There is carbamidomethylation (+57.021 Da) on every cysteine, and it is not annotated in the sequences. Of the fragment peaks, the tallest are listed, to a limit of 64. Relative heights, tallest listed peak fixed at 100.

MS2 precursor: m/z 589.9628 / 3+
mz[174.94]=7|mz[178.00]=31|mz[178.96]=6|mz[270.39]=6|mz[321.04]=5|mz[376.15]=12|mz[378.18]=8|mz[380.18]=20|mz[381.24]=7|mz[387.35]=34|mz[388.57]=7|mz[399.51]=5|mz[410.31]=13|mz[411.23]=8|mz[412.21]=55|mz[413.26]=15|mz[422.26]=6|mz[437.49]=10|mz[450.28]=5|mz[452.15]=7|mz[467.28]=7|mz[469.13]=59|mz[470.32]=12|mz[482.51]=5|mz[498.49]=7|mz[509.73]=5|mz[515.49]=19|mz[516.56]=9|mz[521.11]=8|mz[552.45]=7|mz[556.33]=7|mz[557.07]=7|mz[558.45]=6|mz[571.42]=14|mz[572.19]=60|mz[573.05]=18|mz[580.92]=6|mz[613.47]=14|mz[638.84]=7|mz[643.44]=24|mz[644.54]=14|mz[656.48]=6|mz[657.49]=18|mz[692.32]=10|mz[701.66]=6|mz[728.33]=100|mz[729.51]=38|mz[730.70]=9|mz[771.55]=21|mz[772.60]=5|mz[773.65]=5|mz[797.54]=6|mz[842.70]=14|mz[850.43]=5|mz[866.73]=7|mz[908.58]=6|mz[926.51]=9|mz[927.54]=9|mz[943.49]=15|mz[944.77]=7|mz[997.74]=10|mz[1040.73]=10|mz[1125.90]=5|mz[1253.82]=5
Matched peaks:
515.49  y4
643.44  y5 +Q
771.55  y6 +Q
842.70  y7 +A
1040.73  y9 +PT
521.11  y9^2
657.49  b7
728.33  b8 +A
926.51  b10 +PT
997.74  b11 +A
908.58  b10-18
558.45  a6
387.35  y3 or b3
729.51  b8 M+1
772.60  y6 M+1
Rank 1: DDRAGAAAPTAQQKPDR
Est. probability: 0.99
Modifications: none
Elemental formula: C71H118N26O27
Calculated mass: 1766.8660 Da
Protein match: Secreted protein (SLIV_36430, A0ABN4ELR6)
Position in protein: 234-250
Protein's organism: Streptomyces lividans
Observed mass: 1766.867 Da

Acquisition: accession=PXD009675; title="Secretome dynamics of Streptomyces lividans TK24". Organism of origin: Streptomyces lividans TK24. Sample details: strain: TK24; material: culture supernatant (secretome); medium: minimal medium; time: late-log exponential phase; method: in-solution digestion. The sample was digested using trypsin. How were the ions fragmented? By CID. MS2 resolution: low (0.5 m/z tolerance).